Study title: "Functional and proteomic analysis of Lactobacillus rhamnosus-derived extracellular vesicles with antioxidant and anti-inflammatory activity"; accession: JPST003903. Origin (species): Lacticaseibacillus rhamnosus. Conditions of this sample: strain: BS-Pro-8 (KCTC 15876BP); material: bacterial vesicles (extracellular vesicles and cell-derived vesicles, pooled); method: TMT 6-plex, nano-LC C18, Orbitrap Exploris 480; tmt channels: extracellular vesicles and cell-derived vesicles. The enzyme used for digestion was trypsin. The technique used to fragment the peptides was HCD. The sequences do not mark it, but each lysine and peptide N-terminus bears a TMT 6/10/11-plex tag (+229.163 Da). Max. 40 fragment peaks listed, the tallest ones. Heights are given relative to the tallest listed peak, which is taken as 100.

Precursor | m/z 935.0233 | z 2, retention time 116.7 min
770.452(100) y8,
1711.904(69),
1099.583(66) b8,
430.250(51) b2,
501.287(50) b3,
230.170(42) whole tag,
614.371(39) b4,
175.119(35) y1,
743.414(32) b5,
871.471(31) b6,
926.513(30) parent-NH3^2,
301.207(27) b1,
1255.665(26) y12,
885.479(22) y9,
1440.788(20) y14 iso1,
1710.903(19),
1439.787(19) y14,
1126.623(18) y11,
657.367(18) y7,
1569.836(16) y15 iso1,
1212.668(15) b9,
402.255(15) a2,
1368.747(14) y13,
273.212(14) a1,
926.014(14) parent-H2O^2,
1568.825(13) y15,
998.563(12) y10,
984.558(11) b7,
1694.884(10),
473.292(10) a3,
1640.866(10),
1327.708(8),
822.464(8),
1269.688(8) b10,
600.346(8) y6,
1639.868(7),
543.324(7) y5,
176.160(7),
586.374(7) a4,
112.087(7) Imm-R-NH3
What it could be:
- AEAIEQIDIGGPSALR (prob. 99%)
Calculated monoisotopic mass: 1868.0206 Da
Share of listed intensity explained: 85%
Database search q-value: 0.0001
Species: Lacticaseibacillus rhamnosus
Residues whose order the peaks leave open: P12-L15